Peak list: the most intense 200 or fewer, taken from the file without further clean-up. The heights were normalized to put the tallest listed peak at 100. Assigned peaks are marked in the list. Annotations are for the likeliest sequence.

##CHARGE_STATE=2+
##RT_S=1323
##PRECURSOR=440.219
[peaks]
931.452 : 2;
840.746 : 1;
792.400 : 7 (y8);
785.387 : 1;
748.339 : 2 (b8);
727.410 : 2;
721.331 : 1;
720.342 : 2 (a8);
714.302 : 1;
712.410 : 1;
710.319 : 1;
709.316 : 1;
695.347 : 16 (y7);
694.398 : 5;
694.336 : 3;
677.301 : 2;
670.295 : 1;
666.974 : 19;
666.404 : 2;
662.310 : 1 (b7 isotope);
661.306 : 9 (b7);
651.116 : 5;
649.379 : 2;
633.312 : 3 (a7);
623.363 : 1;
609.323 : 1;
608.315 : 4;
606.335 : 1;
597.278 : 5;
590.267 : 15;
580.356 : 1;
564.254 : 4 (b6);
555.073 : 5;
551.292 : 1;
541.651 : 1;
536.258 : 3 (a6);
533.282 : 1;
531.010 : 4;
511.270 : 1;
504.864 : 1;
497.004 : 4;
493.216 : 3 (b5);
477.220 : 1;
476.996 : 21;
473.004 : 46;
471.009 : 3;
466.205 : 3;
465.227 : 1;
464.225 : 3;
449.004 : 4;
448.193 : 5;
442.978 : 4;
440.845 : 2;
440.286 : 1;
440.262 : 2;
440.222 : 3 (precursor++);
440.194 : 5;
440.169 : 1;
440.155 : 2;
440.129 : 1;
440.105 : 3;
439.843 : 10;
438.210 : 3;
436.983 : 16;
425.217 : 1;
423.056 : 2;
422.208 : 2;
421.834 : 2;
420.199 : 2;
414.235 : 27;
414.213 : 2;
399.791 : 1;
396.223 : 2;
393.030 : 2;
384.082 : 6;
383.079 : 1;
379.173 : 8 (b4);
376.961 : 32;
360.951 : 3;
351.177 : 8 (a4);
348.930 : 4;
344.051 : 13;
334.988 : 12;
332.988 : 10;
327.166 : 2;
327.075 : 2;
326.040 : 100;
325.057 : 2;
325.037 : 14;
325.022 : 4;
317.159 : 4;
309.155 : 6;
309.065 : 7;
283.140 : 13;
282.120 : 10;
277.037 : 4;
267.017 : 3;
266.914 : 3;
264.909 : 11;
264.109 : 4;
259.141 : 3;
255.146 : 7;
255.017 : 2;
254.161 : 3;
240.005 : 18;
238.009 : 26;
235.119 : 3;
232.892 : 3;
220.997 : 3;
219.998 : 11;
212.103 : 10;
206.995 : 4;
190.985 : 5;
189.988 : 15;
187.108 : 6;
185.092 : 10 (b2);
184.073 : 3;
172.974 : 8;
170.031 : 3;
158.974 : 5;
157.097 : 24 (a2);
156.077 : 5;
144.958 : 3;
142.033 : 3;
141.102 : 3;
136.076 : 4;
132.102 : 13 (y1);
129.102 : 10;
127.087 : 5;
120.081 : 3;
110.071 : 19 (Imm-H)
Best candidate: SPGHNAPSL [probable]
Mods: none
Calculated monoisotopic mass: 878.4246 Da
Explained intensity: 16%
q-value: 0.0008
Order not shown by the fragments: G3-H4

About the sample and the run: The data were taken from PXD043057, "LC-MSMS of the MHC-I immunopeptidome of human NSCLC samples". Sampled organism(s): Homo sapiens. Sample details: material: lung tumor tissue; clinical group: non-small cell lung carcinoma; extract: MHC class I immunoprecipitation (W6/32), eluted peptides. These are peptides measured without any protease digest. The instrument used was orbitrap.